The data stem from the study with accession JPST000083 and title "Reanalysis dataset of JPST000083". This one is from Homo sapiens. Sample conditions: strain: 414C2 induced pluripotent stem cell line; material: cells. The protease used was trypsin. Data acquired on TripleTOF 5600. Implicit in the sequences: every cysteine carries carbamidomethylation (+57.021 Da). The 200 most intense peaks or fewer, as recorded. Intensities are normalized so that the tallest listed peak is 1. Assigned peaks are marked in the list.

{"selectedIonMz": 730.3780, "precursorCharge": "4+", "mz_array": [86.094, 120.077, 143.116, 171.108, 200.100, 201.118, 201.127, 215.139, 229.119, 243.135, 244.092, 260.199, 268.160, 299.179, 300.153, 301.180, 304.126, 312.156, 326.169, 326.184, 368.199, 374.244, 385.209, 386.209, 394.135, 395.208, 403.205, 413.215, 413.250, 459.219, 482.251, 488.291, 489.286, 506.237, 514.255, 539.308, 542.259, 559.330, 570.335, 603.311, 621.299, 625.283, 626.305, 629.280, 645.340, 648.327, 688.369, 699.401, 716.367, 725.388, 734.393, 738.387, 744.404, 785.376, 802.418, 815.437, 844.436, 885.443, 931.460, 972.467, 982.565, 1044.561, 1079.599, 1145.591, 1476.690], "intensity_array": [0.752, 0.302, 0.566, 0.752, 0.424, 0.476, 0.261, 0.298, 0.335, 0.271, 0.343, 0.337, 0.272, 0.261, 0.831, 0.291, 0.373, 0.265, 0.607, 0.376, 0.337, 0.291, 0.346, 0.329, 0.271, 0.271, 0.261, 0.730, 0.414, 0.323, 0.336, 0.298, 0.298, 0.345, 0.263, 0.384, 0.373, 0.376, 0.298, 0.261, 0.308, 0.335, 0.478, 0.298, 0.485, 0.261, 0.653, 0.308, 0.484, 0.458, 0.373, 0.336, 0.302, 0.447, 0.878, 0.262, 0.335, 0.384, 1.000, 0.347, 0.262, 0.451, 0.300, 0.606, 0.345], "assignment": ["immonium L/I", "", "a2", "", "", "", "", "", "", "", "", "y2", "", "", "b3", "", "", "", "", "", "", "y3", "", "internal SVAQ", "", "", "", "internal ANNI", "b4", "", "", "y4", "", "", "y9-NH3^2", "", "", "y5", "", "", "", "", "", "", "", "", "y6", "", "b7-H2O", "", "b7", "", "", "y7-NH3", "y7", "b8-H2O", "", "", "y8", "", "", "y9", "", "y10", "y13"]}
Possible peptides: {"AVEIYASVAQLSPLDSETLENEANNIK": "90%"}
Modified residues: none | Formula: C126H204N32O47 | Calculated monoisotopic mass: 2917.4557 Da | Backbone bonds with an ion: 13 of 26 | Protein match: Laminin subunit gamma-1 (LAMC1, P11047) | Protein positions: 1264-1290 | Observed mass: 2917.483 Da | Residues the ladder does not order: A1-E3, Y5-S7, V8-L14, D15-E17, I26-K27